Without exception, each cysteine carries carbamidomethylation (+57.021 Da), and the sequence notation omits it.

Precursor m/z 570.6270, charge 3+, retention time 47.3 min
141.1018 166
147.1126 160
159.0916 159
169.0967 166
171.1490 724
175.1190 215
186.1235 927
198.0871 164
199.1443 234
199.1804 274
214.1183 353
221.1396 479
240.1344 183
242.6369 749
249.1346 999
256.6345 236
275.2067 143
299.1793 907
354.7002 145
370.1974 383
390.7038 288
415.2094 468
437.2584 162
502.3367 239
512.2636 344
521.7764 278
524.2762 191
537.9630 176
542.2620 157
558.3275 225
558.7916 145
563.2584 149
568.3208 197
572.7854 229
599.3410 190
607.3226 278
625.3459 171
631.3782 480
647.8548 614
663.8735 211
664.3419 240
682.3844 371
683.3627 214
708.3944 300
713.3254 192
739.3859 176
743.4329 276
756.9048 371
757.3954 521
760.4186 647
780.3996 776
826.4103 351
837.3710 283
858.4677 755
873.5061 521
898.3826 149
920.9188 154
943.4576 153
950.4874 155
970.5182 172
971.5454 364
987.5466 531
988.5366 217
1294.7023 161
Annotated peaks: y1 at 175.1190, y10++ at 558.7916, y11++ at 607.3226, y9-NH3 at 970.5182, y9 at 987.5466
Top hit: ASPPGSPEDADKLRGGR
Chance of being right: 0.90
Modifications: none
Molecular formula: C70H116N24O26
Calculated monoisotopic mass: 1708.8493 Da
Precursor mass error: +5.8 ppm
Intensity explained: 6%
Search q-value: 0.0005
Protein: RNA binding protein fox-1 homolog 1 (Rbfox1, A0AAQ4VMW2)
Position in protein: 2-18
Organism: Mus musculus

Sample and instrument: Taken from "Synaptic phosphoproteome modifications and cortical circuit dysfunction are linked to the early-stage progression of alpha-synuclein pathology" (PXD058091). Biological source: Mus musculus. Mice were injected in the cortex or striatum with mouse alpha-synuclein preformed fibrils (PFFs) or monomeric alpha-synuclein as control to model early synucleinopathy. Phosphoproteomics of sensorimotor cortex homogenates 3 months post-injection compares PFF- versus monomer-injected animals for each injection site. The sample: strain: C57; material: sensorimotor cortex homogenate; treatment: monomeric alpha-synuclein (control); time: 3 months post-injection; extract: phosphopeptide enrichment (PolyMAC). enzyme=trypsin. MS instrument: Orbitrap Fusion Lumos | fragmentation: HCD.